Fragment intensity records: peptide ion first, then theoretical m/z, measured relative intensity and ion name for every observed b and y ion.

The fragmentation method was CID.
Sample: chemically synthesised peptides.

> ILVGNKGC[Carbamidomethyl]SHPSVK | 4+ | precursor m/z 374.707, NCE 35
123.5942/1% y2^2; 147.1128/1% y1; 167.1103/1% y3^2;
189.7798/1% y5^3; 215.6366/5% y4^2; 227.1754/39% b2;
246.1812/1% y2; 272.1341/1% y7^3; 284.1661/1% y5^2;
291.1412/1% y8^3; 326.2438/3% b3; 327.6821/1% y6^2;
333.8395/1% y9^3; 341.7159/1% b7^2; 356.1869/2% b10^3;
383.2653/1% b4; 430.2660/3% y4; 436.2082/3% y8^2;
450.5713/1% b13^3; 461.5785/100% y13^3; 465.2473/1% b9^2;
497.3082/1% b5; 500.2556/1% y9^2; 533.7767/3% b10^2;
557.2771/2% y10^2; 567.3250/1% y5; 585.7878/16% y11^2;
625.4032/1% b6; 625.8192/1% b12^2; 635.3221/1% y12^2;
654.3569/1% y6; 675.3533/1% b13^2; 682.4246/1% b7;
691.8641/1% y13^2; 814.3876/1% y7; 842.4553/1% b8;
871.4091/1% y8; 929.4873/1% b9

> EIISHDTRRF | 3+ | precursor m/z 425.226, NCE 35
166.0863/1% y1; 239.6479/1% y3^2; 243.1339/1% b2;
290.1717/100% y4^2; 290.6581/100% b5^2; 322.1874/1% y2;
347.6852/2% y5^2; 348.1716/2% b6^2; 356.2180/1% b3;
416.2146/4% y6^2; 459.7307/18% y7^2; 478.2885/1% y3;
516.2727/19% y8^2; 554.7965/2% b9^2; 572.8147/1% y9^2;
579.3362/1% y4; 580.3090/1% b5; 694.3631/1% y5;
695.3359/5% b6; 918.4540/1% y7

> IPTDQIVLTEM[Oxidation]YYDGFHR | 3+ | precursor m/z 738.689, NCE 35
211.1441/2% b2; 258.6375/3% y4^2; 312.1779/12% y2;
312.1918/12% b3; 316.1510/4% y5^2; 397.6826/8% y6^2;
427.2187/7% b4; 459.2463/8% y3; 479.2143/14% y7^2;
516.2678/36% y4; 552.7320/19% y8^2; 555.2773/12% b5;
617.2533/19% y9^2; 631.2947/38% y5; 667.7772/21% y10^2;
668.3614/37% b6; 724.3192/28% y11^2; 767.4298/32% b7;
773.8534/33% y12^2; 794.3580/33% y6; 830.3954/25% y13^2;
880.5139/22% b8; 957.4213/32% y7; 981.5615/3% b9;
1002.4620/100% y16^2; 1020.4746/20% b17^2; 1050.9884/64% y17^2;
1104.4568/10% y8; 1110.6041/5% b10; 1233.4994/7% y9;
1257.6395/10% b11; 1334.5470/6% y10; 1420.7029/2% b12;
1447.6311/3% y11; 1546.6995/1% y12; 1583.7661/1% b13;
1698.7931/2% b14; 1902.8690/1% y15; 1902.8829/1% b16